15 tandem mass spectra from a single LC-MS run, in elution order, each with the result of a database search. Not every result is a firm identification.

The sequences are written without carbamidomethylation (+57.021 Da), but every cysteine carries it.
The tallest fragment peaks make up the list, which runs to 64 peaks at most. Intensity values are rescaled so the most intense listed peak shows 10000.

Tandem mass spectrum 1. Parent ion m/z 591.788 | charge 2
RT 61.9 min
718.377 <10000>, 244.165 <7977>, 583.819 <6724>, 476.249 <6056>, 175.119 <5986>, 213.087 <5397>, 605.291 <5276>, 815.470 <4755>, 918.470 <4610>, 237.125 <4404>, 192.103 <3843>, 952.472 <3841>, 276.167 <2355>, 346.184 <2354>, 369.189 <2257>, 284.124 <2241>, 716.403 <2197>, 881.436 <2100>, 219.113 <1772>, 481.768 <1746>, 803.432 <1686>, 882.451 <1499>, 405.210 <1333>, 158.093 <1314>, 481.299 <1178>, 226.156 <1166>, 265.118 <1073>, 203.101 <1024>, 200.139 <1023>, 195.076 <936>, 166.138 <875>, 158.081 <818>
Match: ETAYLEAETR 90%
Chemical formula: C50H79N13O20 | Cleavages seen: 8 of 9 | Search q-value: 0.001 | Precursor neutral mass: 1181.561 Da | Residues whose order the peaks leave open: E1-T2
Labelled peaks: y_1 175.119, y_2 276.167, y_3 405.210, y_4 476.249, y_5 605.291, y_6 718.377, y_7 881.436, y_8 952.472, y_1-NH3 158.093, b_2-H2O 213.087, b_3-H2O 284.124, a_2 203.101

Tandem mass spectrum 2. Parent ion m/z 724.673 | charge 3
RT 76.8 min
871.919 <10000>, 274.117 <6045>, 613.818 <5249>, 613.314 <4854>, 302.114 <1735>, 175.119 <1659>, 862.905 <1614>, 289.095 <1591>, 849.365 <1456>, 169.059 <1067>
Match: DWQGGSGTGTPPANLEESGRR 60%
Precursor neutral mass: 2170.997 Da
Labelled peaks: y_1 175.119, y_11 2+ 613.314, y_18 2+ 871.919, b_2 302.114, y_18-H2O 2+ 862.905, a_2 274.117, y_11 2+ isotope 613.818

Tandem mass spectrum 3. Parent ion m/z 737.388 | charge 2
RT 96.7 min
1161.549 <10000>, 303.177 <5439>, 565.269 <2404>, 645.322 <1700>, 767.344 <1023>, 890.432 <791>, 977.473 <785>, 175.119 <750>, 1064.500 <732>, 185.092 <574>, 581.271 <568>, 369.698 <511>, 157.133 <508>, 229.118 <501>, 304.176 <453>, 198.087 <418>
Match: ALKPSSPLDFDQR 99%
Chemical formula: C65H104N18O21 | Cleavages seen: 8 of 12 | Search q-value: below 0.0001 | Precursor neutral mass: 1472.761 Da | Residues whose order the peaks leave open: A1-L2, P7-D9, F10-D11
Labelled peaks: y_1 175.119, y_2 303.177, y_4 565.269, y_7 890.432, y_8 977.473, y_9 1064.500, y_10 1161.549, y_10 2+ 581.271, y_11 2+ 645.322, a_2 157.133, internal PS 185.092, internal LD 229.118

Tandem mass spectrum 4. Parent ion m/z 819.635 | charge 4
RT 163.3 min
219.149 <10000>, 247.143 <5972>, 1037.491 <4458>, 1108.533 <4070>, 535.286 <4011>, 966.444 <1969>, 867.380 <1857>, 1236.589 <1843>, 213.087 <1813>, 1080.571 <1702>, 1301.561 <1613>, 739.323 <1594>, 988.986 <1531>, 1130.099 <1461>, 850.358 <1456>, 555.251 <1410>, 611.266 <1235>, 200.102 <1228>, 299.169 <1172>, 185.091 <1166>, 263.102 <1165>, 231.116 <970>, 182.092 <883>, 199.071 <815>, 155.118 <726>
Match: FVYGGEYHAYNPDVVNTLQAAVQQGDYEK 90%
Chemical formula: C148H211N37O48 | Cleavages seen: 9 of 28 | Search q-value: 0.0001 | Precursor neutral mass: 3274.511 Da | Residues whose order the peaks leave open: F1-V2, Y3-N11, P12-L18, G25-K29
Labelled peaks: y_5 611.266, y_6 739.323, y_7 867.380, y_8 966.444, y_9 1037.491, y_10 1108.533, y_11 1236.589, b_2 247.143, b_11 1301.561, y_7-NH3 850.358, a_2 219.149, internal PD-CO 185.091, internal QA 200.102, internal PD 213.087, internal AVQ 299.169

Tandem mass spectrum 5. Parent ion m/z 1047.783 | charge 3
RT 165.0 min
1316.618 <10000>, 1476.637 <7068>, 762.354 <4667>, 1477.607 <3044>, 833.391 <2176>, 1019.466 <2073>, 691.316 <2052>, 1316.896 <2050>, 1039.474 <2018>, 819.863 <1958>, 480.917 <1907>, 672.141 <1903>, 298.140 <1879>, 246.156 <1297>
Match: TDHTQQFASDNYSGICPEAWAAMAEANR 60%
Precursor neutral mass: 3140.327 Da
Labelled peaks: y_6 691.316, y_7 762.354, y_8 833.391, y_9 1019.466, y_13 1476.637, b_13-H2O 1477.607, internal PEA 298.140

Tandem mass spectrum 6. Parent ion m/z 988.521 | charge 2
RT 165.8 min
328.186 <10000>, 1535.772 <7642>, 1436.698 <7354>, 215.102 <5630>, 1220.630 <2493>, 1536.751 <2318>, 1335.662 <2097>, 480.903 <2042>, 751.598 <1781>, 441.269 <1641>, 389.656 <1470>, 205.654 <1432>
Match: DVLIVTDGVDENLYLAAR 90%
Chemical formula: C87H142N22O30 | Cleavages seen: 6 of 17 | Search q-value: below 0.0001 | Precursor neutral mass: 1975.027 Da | Residues whose order the peaks leave open: D1-V2, G8-R18
Labelled peaks: y_11 1220.630, y_12 1335.662, y_13 1436.698, y_14 1535.772, b_2 215.102, b_3 328.186, b_4 441.269

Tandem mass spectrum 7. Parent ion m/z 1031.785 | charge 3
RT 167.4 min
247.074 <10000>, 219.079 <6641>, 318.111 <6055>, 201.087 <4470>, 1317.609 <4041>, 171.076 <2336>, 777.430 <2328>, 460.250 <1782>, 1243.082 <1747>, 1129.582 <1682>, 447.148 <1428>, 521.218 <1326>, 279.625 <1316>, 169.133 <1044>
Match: DMAEYDADSSVYTQSLGCWHGFIGQQK 60%
Precursor neutral mass: 3092.333 Da
Labelled peaks: y_4 460.250, y_7 777.430, y_11 1317.609, b_2 247.074, b_3 318.111, b_4 447.148, a_2 219.079, internal AE 201.087

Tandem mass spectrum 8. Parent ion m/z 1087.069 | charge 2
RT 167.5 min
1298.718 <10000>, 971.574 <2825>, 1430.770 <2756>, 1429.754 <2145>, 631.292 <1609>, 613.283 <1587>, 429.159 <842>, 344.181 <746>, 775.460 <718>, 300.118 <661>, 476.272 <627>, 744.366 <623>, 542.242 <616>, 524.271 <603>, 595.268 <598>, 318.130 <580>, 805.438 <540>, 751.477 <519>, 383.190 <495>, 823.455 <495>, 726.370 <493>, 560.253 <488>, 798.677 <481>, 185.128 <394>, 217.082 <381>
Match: ALSETELMPTEPVTVVLSEK 90%
Chemical formula: C95H161N21O34S | Cleavages seen: 7 of 19 | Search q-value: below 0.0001 | Precursor neutral mass: 2172.123 Da | Residues whose order the peaks leave open: A1-L2, S3-E6, P9-E11, P12-V13, T14-V16, L17-K20
Labelled peaks: y_4 476.272, y_7 775.460, y_9 971.574, y_12 1298.718, y_13 1429.754, b_2 185.128, b_6 631.292, b_4-H2O 383.190, b_6-H2O 613.283, b_7-H2O 726.370, internal SE 217.082, internal SET-H2O 300.118, internal SET 318.130, internal TEL 344.181, internal PTEPV 524.271, y_13 isotope 1430.770

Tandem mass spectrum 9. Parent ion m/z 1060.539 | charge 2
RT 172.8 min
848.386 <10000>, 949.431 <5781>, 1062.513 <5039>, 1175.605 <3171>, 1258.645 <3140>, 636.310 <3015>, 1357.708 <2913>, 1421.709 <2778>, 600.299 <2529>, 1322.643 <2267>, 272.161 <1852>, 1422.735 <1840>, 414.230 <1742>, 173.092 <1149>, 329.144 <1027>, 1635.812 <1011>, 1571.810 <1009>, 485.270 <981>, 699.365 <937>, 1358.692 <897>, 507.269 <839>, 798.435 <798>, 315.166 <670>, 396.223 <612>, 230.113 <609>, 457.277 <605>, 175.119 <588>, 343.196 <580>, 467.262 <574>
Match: TAVAAADVVM(ox)ILTPDEFQGR 99%
Chemical formula: C92H150N24O31S | Cleavages seen: 15 of 19 | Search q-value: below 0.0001 | Precursor neutral mass: 2119.063 Da | Residues whose order the peaks leave open: T1-A2, P14-D15, F17-G19
Labelled peaks: y_1 175.119, y_4 507.269, y_5 636.310, y_7 848.386, y_8 949.431, y_9 1062.513, y_10 1175.605, y_11 1322.643, y_12 1421.709, y_14 1635.812, b_2 173.092, b_3 272.161, b_4 343.196, b_5 414.230, b_6 485.270, b_7 600.299, b_8 699.365, b_9 798.435, y_11-CH4SO 1258.645, y_12-CH4SO 1357.708, y_14-CH4SO 1571.810, b_5-H2O 396.223, b_6-H2O 467.262, a_6 457.277, internal AAAD 329.144

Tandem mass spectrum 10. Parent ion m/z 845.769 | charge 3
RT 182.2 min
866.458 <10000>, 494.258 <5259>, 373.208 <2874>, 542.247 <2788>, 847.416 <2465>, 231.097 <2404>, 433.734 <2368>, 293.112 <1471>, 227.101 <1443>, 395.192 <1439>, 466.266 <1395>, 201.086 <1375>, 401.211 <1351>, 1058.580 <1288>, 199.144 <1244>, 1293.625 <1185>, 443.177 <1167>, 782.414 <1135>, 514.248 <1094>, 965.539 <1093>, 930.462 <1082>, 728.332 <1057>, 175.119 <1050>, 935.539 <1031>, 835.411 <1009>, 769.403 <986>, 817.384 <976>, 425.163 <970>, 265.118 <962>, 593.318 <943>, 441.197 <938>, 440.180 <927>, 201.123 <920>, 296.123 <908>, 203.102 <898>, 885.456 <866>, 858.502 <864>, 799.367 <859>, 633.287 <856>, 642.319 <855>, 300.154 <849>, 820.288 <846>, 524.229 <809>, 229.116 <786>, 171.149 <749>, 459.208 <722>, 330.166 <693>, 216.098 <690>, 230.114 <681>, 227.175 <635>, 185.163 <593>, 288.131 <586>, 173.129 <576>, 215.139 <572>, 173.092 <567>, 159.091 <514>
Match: YEFYTLLPESEVVVPPEAVPEK 90%
Chemical formula: C120H179N23O37 | Cleavages seen: 8 of 21 | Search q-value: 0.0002 | Precursor neutral mass: 2534.285 Da | Residues whose order the peaks leave open: Y1-E2, Y4-L6, P8-V13, P16-V19, P20-K22
Labelled peaks: y_3 373.208, y_7 769.403, y_8 866.458, y_8 2+ 433.734, y_9 965.539, b_2 293.112, b_3 440.180, b_6 817.384, b_7 930.462, b_6-H2O 799.367, a_2 265.118, internal EAV 300.154, internal PPEA 395.192, internal PESE 443.177, internal PPEAV 494.258, internal PESEV 542.247

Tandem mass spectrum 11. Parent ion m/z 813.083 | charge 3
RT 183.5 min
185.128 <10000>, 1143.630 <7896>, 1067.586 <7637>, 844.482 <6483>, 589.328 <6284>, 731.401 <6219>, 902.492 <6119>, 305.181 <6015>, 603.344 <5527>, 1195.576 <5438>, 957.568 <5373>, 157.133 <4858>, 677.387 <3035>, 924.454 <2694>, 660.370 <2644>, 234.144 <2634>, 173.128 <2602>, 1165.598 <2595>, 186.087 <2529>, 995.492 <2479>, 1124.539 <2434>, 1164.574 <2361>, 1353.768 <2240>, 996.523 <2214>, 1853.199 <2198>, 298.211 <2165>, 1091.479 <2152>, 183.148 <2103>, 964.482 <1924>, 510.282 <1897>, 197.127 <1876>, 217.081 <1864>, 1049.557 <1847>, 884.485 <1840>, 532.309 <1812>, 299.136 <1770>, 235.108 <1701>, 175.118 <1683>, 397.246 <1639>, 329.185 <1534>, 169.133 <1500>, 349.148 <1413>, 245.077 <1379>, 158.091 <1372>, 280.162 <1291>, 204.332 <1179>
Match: AIIPVSLYGQCADFDAINAIASK 90%
Chemical formula: C109H173N27O34S | Cleavages seen: 7 of 22 | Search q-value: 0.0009 | Precursor neutral mass: 2436.227 Da | Residues whose order the peaks leave open: A1-I2, P4-D13, D15-I17, N18-I20, S22-K23
Labelled peaks: y_2 234.144, y_3 305.181, y_6 603.344, y_9 902.492, y_10 1049.557, b_2 185.128, b_3 298.211, y_9-H2O 884.485, a_2 157.133, internal YGQ 349.148, internal IPVS 397.246
Looks chimeric with: ANSPLGEILAAGLANSK (2+, m/z 813.45): b_2 186.087, y_5 532.309, y_6 589.328, y_7 660.370, y_8 731.401, y_9 844.482, y_10 957.568, y_12 1143.630, y_14 1353.768

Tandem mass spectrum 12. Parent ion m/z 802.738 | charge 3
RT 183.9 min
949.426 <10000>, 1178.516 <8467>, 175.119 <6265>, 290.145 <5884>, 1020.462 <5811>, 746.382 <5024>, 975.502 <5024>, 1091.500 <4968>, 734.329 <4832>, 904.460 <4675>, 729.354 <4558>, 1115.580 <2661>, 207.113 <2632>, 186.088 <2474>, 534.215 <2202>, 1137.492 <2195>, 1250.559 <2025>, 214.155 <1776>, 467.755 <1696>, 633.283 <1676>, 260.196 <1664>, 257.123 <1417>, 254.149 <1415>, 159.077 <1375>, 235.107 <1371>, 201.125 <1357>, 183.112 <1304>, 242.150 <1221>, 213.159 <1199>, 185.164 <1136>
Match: QLYGGQVLGQALSAASQTVEDDR 99%
Chemical formula: C101H164N30O38 | Cleavages seen: 12 of 22 | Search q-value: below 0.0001 | Precursor neutral mass: 2405.192 Da | Residues whose order the peaks leave open: Q1-L2, Y3-V7, L8-A11, S16-Q17, E20-D21
Labelled peaks: y_1 175.119, y_2 290.145, y_4 534.215, y_5 633.283, y_6 734.329, y_8 949.426, y_9 1020.462, y_10 1091.500, y_11 1178.516, b_2 242.150, b_7 746.382, b_11 1115.580, b_7-NH3 729.354, a_2 214.155, internal SA 159.077, internal LS-H2O 183.112, internal VL-CO 185.164, internal GQ 186.088, internal LS 201.125, internal VL 213.159, internal GQA 257.123

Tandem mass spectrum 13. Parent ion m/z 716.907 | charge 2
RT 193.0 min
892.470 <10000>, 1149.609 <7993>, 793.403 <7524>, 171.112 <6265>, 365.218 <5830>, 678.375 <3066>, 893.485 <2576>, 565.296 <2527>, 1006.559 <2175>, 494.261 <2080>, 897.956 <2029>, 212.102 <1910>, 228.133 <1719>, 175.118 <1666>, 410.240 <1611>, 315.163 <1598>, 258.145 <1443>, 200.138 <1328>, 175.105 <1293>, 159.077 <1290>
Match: LGLGSLVDLAEFAK 99%
Chemical formula: C66H109N15O20 | Cleavages seen: 8 of 13 | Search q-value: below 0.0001 | Precursor neutral mass: 1431.799 Da | Residues whose order the peaks leave open: L1-G2, G4-L6, F12-K14
Labelled peaks: y_3 365.218, y_4 494.261, y_5 565.296, y_6 678.375, y_7 793.403, y_8 892.470, y_11 1149.609, b_2 171.112, y_2-H2O 200.138, b_5-H2O 410.240, internal GLG 228.133, internal LGS 258.145, internal GLGS 315.163

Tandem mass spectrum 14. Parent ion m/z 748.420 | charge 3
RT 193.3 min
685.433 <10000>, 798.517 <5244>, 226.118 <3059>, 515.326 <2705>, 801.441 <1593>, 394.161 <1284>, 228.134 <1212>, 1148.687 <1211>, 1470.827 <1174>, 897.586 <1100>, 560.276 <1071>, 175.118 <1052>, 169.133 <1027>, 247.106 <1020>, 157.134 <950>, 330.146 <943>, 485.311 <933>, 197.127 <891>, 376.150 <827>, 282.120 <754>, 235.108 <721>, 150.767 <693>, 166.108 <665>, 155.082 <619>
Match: YTEIAPVPGAPSYVLGIINLR 90%
Chemical formula: C105H167N25O29 | Cleavages seen: 6 of 20 | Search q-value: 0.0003 | Precursor neutral mass: 2242.238 Da | Residues whose order the peaks leave open: Y1-E3, I4-Y13, G16-I17, I18-L20
Labelled peaks: y_1 175.118, y_4 515.326, y_6 685.433, y_7 798.517, y_8 897.586, b_3 394.161, b_2-H2O 247.106, b_3-H2O 376.150, b_5-H2O 560.276, internal PG 155.082, internal PV-CO 169.133, internal PV 197.127, internal PGA 226.118, internal IN 228.134

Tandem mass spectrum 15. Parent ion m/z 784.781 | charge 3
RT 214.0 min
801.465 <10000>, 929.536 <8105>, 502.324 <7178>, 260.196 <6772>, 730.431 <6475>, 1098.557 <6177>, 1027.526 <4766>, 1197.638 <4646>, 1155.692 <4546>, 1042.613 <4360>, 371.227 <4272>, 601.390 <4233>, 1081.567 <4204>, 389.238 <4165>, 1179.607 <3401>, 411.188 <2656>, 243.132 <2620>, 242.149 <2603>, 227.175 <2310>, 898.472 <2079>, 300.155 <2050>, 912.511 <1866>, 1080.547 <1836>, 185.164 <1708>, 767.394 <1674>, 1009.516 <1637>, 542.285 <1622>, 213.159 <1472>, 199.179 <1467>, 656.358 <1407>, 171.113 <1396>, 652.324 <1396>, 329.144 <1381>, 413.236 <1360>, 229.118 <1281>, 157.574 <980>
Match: LGTGVDELLEAVLLQAEVLELK 99%
Chemical formula: C106H182N24O35 | Cleavages seen: 13 of 21 | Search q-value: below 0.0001 | Precursor neutral mass: 2351.321 Da | Residues whose order the peaks leave open: L1-G2, T3-L9, L21-K22
Labelled peaks: y_2 260.196, y_3 389.238, y_4 502.324, y_5 601.390, y_6 730.431, y_7 801.465, y_8 929.536, y_9 1042.613, y_10 1155.692, b_2 171.113, b_9 898.472, b_10 1027.526, b_11 1098.557, b_12 1197.638, y_3-H2O 371.227, y_8-NH3 912.511, b_8-H2O 767.394, b_10-H2O 1009.516, b_11-H2O 1080.547, b_12-H2O 1179.607, internal VL-CO 185.164, internal LL-CO 199.179, internal VL 213.159, internal LL 227.175, internal EV 229.118, internal LQ 242.149, internal EL 243.132, internal EAV 300.155, internal QAE 329.144, internal LEAV 413.236

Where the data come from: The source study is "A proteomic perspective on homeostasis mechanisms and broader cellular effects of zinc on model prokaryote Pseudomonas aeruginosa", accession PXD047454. The specimen is from Pseudomonas aeruginosa PAO1. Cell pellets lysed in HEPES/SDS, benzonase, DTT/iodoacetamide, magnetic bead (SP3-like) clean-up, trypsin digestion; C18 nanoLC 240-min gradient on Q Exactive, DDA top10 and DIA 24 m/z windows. Conditions of this sample: material: cells; medium: M9 minimal medium; time: 16 h (mid-log phase). Enzyme: trypsin. The instrument used was Q Exactive.